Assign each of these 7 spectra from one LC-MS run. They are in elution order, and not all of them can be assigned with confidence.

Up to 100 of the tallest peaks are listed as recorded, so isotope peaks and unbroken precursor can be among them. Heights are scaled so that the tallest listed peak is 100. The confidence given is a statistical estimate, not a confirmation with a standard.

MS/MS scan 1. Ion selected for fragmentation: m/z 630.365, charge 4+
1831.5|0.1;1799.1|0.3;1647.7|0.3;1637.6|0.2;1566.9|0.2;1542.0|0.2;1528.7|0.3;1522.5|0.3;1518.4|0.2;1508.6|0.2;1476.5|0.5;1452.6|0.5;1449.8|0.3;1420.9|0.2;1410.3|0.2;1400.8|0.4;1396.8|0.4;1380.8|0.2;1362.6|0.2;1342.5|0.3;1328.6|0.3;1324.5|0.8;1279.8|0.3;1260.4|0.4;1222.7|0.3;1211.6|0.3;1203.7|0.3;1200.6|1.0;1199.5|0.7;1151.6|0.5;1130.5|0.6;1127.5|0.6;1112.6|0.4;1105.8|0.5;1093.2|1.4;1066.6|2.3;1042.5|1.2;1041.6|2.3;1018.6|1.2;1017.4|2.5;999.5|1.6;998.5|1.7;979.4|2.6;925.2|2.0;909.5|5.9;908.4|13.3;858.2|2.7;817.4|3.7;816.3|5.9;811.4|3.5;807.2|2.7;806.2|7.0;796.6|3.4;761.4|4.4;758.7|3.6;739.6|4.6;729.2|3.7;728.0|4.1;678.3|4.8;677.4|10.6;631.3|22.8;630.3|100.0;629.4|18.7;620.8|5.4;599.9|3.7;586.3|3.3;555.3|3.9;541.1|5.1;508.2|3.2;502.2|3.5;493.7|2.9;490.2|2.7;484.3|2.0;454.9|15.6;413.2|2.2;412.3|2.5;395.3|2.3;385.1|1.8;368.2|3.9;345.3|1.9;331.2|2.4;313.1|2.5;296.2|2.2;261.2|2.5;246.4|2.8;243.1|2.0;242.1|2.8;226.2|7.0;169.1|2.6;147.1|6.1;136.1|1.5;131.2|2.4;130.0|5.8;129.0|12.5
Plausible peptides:
1) SGPK[Methyl]PFTSPKPTNVSAPAAKPVVVK: medium, 80%
2) something unlisted: very low, 20%
Fragment assignments: 454.9 = y9^2+, 908.4 = y9, 129.0 = y1-H2O, 677.4 = b13^2+, 806.2 = b16^2+, 147.1 = y1, 909.5 = y9 isotope, 816.3 = b8, 620.8 = b12^2+, 541.1 = y5, 739.6 = y15^2+, 761.4 = b15-H2O^2+, 817.4 = b8 isotope, 811.4 = y8, 242.1 = b3, 490.2 = y10^2+, 979.4 = y10, 1066.6 = y11, 1041.6 = b10, 925.2 = b19^2+, 345.3 = y3, 1042.5 = b10 isotope, 1452.6 = b14, 1279.8 = y13

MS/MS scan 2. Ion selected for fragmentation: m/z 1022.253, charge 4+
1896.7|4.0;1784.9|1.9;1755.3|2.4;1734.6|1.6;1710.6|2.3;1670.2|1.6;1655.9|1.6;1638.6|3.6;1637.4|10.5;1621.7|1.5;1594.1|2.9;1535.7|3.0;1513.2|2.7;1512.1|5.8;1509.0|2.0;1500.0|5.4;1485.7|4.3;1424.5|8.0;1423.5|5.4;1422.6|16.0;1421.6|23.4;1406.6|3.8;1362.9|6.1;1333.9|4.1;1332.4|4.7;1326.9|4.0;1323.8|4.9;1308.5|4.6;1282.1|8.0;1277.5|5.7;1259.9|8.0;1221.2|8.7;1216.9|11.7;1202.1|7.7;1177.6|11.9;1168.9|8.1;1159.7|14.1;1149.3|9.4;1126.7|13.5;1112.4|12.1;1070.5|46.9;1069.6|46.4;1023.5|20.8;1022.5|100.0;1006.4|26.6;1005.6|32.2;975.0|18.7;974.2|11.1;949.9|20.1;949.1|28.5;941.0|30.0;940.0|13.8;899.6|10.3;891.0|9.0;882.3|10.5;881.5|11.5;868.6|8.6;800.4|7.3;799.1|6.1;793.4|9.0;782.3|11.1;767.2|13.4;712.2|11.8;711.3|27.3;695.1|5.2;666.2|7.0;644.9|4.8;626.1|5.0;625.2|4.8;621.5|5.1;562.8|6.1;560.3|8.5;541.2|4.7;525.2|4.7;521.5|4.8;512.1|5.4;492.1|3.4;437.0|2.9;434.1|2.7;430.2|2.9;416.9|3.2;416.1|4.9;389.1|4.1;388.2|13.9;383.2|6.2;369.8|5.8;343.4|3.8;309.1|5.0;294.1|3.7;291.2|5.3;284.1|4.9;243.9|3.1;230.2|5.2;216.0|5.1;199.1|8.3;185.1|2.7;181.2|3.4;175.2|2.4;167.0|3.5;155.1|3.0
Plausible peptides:
1) SSAHEIKDLHDNFTDSVLQPTISQPNQ[Deamidated]NSVAVSHPSGK: very low, 35%
2) SSAHEIKDLHDNFTDSVLQPTISQPN[Deamidated]QNSVAVSHPSGK: very low, 35%
3) SSAHEIKDLHDNFTDSVLQPTISQPNQN[Deamidated]SVAVSHPSGK: very low, 25%
The fragments leave the site open.
Fragment assignments (best match): 1069.6 = b19^2+, 1005.6 = b18^2+, 949.1 = b17^2+, 711.3 = y7, 975.0 = y19^2+, 1422.6 = y14, 1159.7 = b21-H2O^2+, 388.2 = y4, 712.2 = y7 isotope, 881.5 = y9, 782.3 = y8, 899.6 = b16^2+, 1168.9 = b21^2+, 383.2 = b4, 512.1 = b5, 1423.5 = y14 isotope, 291.2 = y3, 625.2 = b6, 525.2 = y5, 1333.9 = y37^3+, 389.1 = y4 isotope, 1896.7 = b17, 1594.1 = b29-H2O^2+, 1710.6 = b15

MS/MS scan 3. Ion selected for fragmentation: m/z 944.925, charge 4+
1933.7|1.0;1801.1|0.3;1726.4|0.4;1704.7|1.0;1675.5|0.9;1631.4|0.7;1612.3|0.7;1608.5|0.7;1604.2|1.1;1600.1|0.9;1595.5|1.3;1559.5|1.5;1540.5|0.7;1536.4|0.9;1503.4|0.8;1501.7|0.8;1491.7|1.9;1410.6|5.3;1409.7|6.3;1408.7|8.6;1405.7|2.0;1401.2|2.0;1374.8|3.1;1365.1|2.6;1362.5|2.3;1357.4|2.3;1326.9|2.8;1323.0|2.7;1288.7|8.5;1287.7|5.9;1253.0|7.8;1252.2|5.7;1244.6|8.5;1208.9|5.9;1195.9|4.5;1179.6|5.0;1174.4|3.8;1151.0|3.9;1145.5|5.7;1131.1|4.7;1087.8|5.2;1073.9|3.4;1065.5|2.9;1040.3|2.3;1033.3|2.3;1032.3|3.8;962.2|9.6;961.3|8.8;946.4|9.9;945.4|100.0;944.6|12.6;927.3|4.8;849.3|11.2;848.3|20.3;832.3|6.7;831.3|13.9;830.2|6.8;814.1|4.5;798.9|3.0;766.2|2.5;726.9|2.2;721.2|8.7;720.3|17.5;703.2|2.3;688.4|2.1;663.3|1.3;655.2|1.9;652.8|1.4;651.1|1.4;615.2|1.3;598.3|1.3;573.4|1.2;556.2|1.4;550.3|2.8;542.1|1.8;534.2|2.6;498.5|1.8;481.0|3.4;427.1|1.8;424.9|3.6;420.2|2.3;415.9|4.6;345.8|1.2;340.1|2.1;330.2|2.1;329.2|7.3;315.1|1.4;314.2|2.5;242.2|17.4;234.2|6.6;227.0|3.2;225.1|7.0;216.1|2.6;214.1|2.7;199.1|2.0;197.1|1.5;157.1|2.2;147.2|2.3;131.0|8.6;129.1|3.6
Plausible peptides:
1) LQSPELEEEYGEKHMN[Deamidated]GGVEEDENAIQGENSVSK: very low, 20%
2) LQ[Deamidated]SPELEEEYGEKHMNGGVEEDENAIQGENSVSK: very low, 10%
3) something unlisted: medium, 70%
The fragments leave the site open.
Fragment assignments (best match): 848.3 = y8, 720.3 = y7, 242.2 = b2, 831.3 = y8-NH3, 849.3 = y8 isotope, 961.3 = y9, 721.2 = y7 isotope, 1408.7 = b25^2+, 329.2 = b3, 225.1 = b2-NH3, 832.3 = y8-NH3 isotope, 234.2 = y2, 1179.6 = y32^3+, 129.1 = y1-H2O, 424.9 = y8^2+, 1065.5 = b19^2+, 534.2 = y5, 216.1 = y2-H2O, 420.2 = y4, 147.2 = y1, 663.3 = y6, 1501.7 = y14-H2O

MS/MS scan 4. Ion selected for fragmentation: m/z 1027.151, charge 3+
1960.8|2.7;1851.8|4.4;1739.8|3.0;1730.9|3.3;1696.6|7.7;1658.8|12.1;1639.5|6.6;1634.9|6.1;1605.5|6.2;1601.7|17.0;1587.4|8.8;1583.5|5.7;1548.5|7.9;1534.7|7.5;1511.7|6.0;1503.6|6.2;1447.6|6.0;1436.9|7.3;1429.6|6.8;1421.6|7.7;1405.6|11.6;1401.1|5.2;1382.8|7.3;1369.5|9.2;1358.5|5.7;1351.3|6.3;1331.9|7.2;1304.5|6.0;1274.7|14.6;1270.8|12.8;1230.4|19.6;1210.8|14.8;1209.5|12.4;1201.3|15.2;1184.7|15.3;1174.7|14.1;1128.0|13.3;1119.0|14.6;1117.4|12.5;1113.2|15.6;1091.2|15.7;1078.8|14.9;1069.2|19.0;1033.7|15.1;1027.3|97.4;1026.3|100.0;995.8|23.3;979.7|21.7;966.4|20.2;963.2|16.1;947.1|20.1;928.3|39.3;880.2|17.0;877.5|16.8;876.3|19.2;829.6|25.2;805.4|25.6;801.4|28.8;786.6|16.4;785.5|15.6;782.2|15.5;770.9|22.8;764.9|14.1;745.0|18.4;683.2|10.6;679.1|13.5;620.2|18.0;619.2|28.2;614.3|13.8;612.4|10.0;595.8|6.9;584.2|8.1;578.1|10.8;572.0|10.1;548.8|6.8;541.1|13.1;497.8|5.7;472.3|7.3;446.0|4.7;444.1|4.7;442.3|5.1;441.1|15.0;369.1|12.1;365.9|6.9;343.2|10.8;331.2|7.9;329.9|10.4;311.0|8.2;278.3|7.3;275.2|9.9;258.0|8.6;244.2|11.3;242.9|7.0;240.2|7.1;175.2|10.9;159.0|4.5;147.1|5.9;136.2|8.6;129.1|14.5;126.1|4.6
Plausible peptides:
1) GQTDGSQAMASSQTAGPGPSSDAIASVSGTVQK selected as M+1: fairly high, 90%
Backbone bonds with an ion: 13 of 32
Fragment assignments: 801.4 = y17^2+, 619.2 = y6, 805.4 = y8, 829.6 = y18^2+, 979.7 = y21^2+, 947.1 = b10, 1230.4 = b27^2+, 876.3 = y9, 745.0 = b8, 441.1 = b5-H2O, 275.2 = y2, 258.0 = y2-NH3, 1421.6 = b15, 1429.6 = y15-NH3, 1503.6 = y16, 1511.7 = y32^2+, 1447.6 = y31^2+, 147.1 = y1, 442.3 = b5-H2O isotope

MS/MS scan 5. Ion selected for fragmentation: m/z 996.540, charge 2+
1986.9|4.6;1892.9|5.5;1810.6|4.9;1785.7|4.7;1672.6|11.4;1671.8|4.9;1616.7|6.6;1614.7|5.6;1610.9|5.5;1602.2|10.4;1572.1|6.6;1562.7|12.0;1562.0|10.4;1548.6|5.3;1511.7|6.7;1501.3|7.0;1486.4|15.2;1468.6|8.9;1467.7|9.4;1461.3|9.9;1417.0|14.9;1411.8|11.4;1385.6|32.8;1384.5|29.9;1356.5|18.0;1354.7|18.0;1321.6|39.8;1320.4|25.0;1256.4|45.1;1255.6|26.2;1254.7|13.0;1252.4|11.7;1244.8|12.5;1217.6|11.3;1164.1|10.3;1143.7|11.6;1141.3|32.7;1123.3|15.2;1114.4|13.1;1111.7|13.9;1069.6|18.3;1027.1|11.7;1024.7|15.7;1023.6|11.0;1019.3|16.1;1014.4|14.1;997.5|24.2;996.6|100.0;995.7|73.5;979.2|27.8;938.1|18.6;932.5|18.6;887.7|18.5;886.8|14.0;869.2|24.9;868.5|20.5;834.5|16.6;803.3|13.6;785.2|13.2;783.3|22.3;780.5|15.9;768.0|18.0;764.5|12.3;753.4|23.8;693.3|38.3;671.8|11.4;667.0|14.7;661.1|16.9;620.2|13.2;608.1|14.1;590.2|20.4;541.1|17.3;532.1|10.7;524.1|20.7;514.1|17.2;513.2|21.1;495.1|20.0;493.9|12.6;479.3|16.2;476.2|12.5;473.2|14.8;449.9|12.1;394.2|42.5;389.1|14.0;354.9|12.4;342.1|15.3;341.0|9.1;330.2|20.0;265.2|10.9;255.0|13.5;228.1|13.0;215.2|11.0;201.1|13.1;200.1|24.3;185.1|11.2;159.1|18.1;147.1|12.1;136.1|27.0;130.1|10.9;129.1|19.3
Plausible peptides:
1) AFTGFIVDANSPGIQIGRK selected as M+1: fairly high, 90%
Backbone bonds with an ion: 9 of 18
Fragment assignments: 1255.6 = y12, 753.4 = y7-H2O, 524.1 = b5, 868.5 = y8, 129.1 = y1-H2O, 1069.6 = y10, 1354.7 = y13, 342.1 = y3-H2O, 1123.3 = b11, 473.2 = y4, 886.8 = y17^2+, 147.1 = y1, 1467.7 = y14, 1468.6 = y14 isotope, 1671.8 = y16

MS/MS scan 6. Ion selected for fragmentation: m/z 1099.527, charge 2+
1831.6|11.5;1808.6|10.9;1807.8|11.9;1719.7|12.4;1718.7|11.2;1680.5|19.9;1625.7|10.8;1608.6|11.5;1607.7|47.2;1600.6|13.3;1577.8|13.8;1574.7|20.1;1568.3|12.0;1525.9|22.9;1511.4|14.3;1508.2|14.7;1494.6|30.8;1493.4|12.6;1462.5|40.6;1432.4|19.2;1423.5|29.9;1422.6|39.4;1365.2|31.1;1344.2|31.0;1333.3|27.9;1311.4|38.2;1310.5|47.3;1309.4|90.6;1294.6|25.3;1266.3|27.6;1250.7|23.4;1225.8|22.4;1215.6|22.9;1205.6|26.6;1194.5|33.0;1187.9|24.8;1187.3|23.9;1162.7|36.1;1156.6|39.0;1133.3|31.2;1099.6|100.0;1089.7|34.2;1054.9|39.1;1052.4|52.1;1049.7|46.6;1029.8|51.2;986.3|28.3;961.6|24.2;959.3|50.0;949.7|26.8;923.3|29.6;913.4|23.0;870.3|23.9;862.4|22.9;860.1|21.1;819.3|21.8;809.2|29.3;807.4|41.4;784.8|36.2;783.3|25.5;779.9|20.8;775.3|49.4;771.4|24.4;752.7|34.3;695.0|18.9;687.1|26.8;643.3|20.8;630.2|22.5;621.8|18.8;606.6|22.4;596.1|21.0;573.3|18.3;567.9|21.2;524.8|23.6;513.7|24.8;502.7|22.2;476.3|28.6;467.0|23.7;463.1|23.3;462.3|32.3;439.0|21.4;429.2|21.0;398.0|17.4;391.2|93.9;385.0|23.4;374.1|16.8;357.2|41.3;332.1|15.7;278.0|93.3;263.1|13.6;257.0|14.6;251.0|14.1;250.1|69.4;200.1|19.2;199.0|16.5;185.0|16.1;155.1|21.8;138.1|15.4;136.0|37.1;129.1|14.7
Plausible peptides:
1) NYIAQNAIDAAENGEFTEVK selected as M+1: high, 99%
Backbone bonds with an ion: 12 of 19
Fragment assignments: 391.2 = b3, 278.0 = b2, 1309.4 = y12, 250.1 = a2, 1052.4 = y9, 775.3 = b7, 1310.5 = y12 isotope, 1607.7 = y15, 357.2 = y3-H2O, 1422.6 = y13, 136.0 = imm. Y, 1089.7 = precursor-H2O^2+, 1194.5 = y11, 462.3 = b4, 1423.5 = y13 isotope, 923.3 = y8, 809.2 = y7, 476.3 = y4, 870.3 = b8-H2O, 1574.7 = b15, 573.3 = b5-NH3, 374.1 = b3-NH3, 129.1 = y1-H2O, 1719.7 = y16-NH3 isotope, 1608.6 = y15 isotope, 1718.7 = y16-NH3

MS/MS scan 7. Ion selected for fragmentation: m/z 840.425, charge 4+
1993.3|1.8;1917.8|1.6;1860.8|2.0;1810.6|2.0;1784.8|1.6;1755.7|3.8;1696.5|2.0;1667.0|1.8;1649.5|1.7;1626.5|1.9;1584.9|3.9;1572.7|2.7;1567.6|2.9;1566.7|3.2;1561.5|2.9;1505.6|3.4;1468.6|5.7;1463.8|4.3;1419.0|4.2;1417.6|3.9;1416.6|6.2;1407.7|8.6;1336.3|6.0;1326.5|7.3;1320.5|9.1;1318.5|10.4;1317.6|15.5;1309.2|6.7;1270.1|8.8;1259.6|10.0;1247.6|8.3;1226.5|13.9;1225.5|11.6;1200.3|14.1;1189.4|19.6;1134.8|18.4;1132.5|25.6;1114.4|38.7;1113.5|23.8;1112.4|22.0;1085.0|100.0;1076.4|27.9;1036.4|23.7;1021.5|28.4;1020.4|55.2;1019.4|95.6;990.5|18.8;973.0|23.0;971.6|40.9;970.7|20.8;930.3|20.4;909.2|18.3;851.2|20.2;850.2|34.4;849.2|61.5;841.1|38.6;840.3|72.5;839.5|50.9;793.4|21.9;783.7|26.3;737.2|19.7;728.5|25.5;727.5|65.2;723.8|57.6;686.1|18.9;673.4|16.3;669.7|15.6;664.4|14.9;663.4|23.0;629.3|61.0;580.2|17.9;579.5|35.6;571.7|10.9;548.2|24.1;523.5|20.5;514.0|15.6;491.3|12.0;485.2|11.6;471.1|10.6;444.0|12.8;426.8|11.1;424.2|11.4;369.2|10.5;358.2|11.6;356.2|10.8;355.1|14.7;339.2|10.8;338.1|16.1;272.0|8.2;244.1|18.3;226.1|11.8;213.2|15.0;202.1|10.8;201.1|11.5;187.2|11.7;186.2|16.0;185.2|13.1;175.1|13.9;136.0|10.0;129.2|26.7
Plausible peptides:
1) VTHPSHGTVGGQVLTLGQGDVGQLGLGEDIMER selected as M+1: medium, 75%
2) VTHPSHGTVGGQVLTLGQ[Deamidated]GDVGQLGLGEDIMER: very low, 15%
3) VTHPSHGTVGGQVLTLGQGDVGQ[Deamidated]LGLGEDIMER: very low, 5%
The 1 Da shift has two readings: isotope or deamidation.
Fragment assignments (best match): 1019.4 = y9, 849.2 = y7, 629.3 = b13^2+, 1020.4 = y9 isotope, 971.6 = b20^2+, 1114.4 = y10-H2O, 579.5 = b12^2+, 850.2 = y7 isotope, 1132.5 = y10, 548.2 = y4, 1113.5 = b23^2+, 663.4 = y5, 793.4 = b16^2+ or b25-H2O^3+, 686.1 = b14^2+, 338.1 = b3, 1317.6 = y12, 175.1 = y1, 201.1 = b2, 1318.5 = y12 isotope, 1416.6 = y13, 1419.0 = y28^2+, 1417.6 = y13 isotope, 1584.9 = b16, 1755.7 = y17-H2O, 1566.7 = b16-H2O, 1567.6 = b16-H2O isotope

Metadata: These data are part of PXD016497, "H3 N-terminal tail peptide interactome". The sample was prepared from Xenopus laevis. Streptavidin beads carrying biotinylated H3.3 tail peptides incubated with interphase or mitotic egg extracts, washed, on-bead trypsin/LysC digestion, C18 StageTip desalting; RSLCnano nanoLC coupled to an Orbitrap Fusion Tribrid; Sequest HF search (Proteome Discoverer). Sample details: material: egg extract; extract: biotinylated H3.3 N-terminal tail peptide pull-down, streptavidin beads. The sample was digested using trypsin. The fragments were produced by HCD. The fragment scans are low resolution (about ±0.5 m/z).